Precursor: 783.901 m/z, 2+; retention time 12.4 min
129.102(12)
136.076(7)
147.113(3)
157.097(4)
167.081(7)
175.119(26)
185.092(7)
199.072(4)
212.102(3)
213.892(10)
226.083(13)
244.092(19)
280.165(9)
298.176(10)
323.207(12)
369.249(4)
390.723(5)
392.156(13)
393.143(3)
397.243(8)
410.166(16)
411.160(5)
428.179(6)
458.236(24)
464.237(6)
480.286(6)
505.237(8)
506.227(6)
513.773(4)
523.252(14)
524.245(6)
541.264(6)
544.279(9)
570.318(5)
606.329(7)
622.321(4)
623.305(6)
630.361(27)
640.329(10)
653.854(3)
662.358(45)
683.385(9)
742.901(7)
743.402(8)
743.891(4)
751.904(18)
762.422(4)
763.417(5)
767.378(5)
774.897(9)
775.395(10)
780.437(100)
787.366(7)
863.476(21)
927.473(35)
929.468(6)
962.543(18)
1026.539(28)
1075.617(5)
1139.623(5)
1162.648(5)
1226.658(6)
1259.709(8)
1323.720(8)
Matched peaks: 175.119 y1, 458.236 y4, 683.385 y6, 780.437 y7, 390.723 y7²⁺, 927.473 y8, 464.237 y8²⁺, 1026.539 y9, 513.773 y9²⁺, 1139.623 y10, 570.318 y10²⁺, 1226.658 y11, 1323.720 y12, 662.358 y12²⁺, 244.092 b2, 428.179 b4, 541.264 b5, 640.329 b6, 787.366 b7, 762.422 y7-H2O, 763.417 y7-NH3, 863.476 y8-CH4SO, 962.543 y9-CH4SO, 1259.709 y12-CH4SO, 630.361 y12-CH4SO²⁺, 226.083 b2-H2O, 410.166 b4-H2O, 523.252 b5-H2O, 622.321 b6-H2O, 623.305 b6-NH3, 751.904 prec-CH4SO²⁺, 774.897 prec-H2O²⁺, 775.395 prec-NH3²⁺, 157.097 int(PS-CO), 167.081 int(PS-H2O), 185.092 int(PS), 212.102 int(NP), 280.165 int(PSL-H2O), 298.176 int(PSL), 323.207 int(PPK), 397.243 int(PSLV), 544.279 int(PSLVM[+15.9949]), 606.329 int(PPKPAD)
Candidate peptides:
1. ENPSLVM[+15.9949]PPKPADR (almost certain)
PTMs: oxidation on M7
Chemical formula: C67H111N19O22S
Backbone bonds with an ion: 9 of 13
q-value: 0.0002
Protein's organism: Mus musculus

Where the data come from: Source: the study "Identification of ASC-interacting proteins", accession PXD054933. The sample under study is from Mus musculus. The sample was digested using trypsin. Instrument: Q Exactive HF (fragmentation by HCD).